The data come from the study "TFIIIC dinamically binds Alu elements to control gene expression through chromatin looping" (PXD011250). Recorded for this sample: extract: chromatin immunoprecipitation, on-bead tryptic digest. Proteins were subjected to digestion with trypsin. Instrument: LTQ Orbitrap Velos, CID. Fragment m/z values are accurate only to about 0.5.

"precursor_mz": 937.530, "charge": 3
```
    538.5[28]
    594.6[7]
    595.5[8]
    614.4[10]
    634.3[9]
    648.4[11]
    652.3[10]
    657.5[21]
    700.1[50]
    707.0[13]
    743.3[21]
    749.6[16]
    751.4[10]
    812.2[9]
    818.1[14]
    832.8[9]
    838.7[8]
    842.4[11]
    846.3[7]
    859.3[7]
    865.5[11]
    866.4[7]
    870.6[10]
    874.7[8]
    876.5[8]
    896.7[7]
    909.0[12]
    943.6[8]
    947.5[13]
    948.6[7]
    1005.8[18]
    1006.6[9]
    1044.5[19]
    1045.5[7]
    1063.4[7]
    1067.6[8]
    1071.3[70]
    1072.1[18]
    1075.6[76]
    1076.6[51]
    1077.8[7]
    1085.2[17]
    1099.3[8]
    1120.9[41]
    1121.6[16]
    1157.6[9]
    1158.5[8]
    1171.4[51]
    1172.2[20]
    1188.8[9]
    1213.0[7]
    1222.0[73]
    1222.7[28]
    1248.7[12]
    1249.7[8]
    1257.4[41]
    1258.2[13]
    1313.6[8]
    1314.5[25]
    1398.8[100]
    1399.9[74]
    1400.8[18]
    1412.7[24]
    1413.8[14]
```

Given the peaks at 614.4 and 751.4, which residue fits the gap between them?
For a gap of 137.0, the match is histidine (H), with residue mass 137.1.

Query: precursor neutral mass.
2809.568 Da, where the mass equals 3 times (m/z − 1.00728).

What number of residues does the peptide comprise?
Residue count: 26.

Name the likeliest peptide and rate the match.
SPLATTVMDFIHVPILPLNHALLAAR
ID confidence: 0.99

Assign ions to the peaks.
614.4: y6, 751.4: y7, 865.5: y8, 1075.6: y10, 538.5: y10(2+), 1188.8: y11, 1398.8: y13, 700.1: y13(2+), 749.6: y14(2+), 818.1: y15(2+), 874.7: y16(2+), 1005.8: y18(2+), 1071.3: y19(2+), 1120.9: y20(2+), 1171.4: y21(2+), 1222.0: y22(2+), 1257.4: y23(2+), 838.7: y23(3+), 1063.4: b10, 1313.6: b12, 657.5: b12(2+), 1412.7: b13, 707.0: b13(2+), 812.2: b15(2+), 1099.3: b20(2+), 652.3: b7-18, 866.4: y8 isotope, 1076.6: y10 isotope, 1399.9: y13 isotope, 1413.8: b13 isotope

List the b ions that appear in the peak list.
b10, b12, b13, b15 and b20.

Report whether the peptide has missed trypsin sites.
There are none.

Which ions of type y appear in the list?
y6, y7, y8, y10, y11, y13, y14, y15, y16, y18, y19, y20, y21, y22 and y23.